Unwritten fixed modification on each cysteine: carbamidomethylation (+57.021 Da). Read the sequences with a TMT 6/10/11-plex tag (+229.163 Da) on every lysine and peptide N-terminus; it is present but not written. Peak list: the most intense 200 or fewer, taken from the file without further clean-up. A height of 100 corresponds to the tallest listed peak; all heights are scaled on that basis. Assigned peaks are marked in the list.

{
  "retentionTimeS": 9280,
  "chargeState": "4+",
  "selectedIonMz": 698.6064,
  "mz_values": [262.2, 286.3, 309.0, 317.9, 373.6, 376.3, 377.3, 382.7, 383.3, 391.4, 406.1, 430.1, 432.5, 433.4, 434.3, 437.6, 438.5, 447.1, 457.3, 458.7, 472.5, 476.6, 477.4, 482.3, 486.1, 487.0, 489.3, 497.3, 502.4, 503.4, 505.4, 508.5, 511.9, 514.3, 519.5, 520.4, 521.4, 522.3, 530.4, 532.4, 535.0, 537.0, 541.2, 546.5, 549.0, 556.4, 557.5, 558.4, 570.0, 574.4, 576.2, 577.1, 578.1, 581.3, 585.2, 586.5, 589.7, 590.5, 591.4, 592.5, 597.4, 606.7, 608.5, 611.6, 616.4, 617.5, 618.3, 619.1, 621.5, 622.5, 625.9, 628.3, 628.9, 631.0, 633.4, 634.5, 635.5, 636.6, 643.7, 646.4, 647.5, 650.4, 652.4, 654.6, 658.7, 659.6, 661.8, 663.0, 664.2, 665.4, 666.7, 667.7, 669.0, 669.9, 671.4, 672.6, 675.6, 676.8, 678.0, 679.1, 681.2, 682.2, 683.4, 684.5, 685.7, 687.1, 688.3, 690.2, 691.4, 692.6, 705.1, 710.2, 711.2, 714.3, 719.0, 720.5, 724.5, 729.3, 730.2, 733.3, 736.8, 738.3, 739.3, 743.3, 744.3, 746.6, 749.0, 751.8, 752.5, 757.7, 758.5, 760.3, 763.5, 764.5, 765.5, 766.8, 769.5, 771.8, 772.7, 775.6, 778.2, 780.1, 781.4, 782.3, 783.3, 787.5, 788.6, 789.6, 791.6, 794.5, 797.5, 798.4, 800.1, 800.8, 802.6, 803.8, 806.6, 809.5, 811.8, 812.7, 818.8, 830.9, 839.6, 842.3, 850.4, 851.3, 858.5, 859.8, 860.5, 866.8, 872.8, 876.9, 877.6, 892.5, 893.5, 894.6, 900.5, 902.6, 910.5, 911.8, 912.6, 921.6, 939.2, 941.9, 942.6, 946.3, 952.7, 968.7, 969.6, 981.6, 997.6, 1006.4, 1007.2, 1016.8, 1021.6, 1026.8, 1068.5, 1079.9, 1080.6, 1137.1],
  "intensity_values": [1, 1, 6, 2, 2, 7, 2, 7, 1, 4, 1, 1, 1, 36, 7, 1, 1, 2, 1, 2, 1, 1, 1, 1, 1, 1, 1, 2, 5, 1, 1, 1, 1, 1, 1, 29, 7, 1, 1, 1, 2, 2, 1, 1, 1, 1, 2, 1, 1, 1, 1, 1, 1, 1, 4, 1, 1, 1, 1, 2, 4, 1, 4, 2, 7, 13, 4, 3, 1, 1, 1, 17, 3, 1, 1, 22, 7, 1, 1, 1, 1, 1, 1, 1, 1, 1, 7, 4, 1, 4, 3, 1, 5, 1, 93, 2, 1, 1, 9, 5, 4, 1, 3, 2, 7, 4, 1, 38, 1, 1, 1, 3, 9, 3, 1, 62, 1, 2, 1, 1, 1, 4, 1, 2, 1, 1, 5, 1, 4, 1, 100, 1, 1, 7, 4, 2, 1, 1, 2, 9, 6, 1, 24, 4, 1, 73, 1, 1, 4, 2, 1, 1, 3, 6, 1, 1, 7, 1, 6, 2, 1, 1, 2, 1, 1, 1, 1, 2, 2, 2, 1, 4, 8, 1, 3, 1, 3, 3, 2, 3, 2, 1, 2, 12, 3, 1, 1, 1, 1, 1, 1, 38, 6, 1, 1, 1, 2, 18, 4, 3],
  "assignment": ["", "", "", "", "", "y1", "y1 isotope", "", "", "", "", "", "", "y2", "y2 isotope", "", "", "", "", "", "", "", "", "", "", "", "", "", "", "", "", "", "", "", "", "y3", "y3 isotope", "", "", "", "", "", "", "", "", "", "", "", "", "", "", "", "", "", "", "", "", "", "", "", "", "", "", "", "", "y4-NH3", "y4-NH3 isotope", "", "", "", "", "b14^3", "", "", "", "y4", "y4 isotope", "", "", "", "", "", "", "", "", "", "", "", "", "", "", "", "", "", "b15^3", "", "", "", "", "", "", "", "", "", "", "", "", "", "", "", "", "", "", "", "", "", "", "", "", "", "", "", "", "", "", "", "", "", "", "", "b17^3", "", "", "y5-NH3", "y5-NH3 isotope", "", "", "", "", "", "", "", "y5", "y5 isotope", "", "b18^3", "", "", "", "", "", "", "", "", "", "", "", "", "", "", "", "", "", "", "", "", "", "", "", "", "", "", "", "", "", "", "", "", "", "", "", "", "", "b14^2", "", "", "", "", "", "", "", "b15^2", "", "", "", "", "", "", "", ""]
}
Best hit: SLWQNIAHHGTFMEEFNSGK (99%)
Monoisotopic mass: 2790.3954 Da | Mass error: +0.4 ppm | Explained intensity: 51% | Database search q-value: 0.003 | Measured neutral mass: 2790.396 Da

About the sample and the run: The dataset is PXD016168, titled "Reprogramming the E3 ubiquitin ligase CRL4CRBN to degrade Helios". The sample under study is from Homo sapiens. The sample: run type: fraction series; strain: Jurkat; material: cells; health: T-cell acute lymphoblastic leukemia cell line; time: 4 hours; tmt channels: vehicle (DMSO) x3, ALV1 1 µM, ALV2 1 µM; fraction: 18. The digestion used trypsin. Spectra from Orbitrap Fusion Lumos, fragmentation method CID. Fragment masses are of low resolution, good to about 0.5 m/z.